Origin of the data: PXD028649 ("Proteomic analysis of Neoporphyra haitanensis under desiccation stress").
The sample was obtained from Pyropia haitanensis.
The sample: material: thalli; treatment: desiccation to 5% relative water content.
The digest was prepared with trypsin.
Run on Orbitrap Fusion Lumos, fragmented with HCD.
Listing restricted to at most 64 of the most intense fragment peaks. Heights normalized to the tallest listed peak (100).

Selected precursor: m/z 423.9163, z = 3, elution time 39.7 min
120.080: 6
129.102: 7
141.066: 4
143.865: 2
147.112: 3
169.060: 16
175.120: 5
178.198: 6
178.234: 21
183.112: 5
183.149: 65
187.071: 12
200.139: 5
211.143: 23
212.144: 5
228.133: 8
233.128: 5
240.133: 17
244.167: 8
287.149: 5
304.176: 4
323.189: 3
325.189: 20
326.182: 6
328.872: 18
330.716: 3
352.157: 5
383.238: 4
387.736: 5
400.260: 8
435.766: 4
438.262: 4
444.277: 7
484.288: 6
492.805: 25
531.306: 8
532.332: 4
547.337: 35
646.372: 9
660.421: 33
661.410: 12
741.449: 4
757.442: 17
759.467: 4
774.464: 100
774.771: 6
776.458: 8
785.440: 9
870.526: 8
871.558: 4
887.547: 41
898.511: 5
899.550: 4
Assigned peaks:
- y1, 147.112
- y2, 244.167
- y4, 547.337
- y5, 660.421
- y5²⁺, 330.716
- y6, 774.464
- y6²⁺, 387.736
- y7, 887.547
- y7²⁺, 444.277
- y8²⁺, 492.805
- y8³⁺, 328.872
- b2, 187.071
- y1-H2O, 129.102
- y3-NH3, 383.238
- y6-NH3, 757.442
- y7-NH3, 870.526
- y7-NH3²⁺, 435.766
- y8-NH3²⁺, 484.288
- b2-H2O, 169.060
- int PL-CO, 183.149
- int LN-CO, 200.139
- int PL, 211.143
- int LN, 228.133
- int FR, 304.176
- int PLN, 325.189
- int NLFR, 531.306
- imm F, 120.080
Match: EGVPLNLFRPK
Assignment confidence: 99%
Modified residues: none | Molecular formula: C59H96N16O15 | Share of listed intensity explained: 74% | Bond coverage: 8 of 10 | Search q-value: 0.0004 | Source protein: Uncharacterized protein (I4F81_010213, A0ACC3CD10) | Precursor neutral mass: 1268.727 Da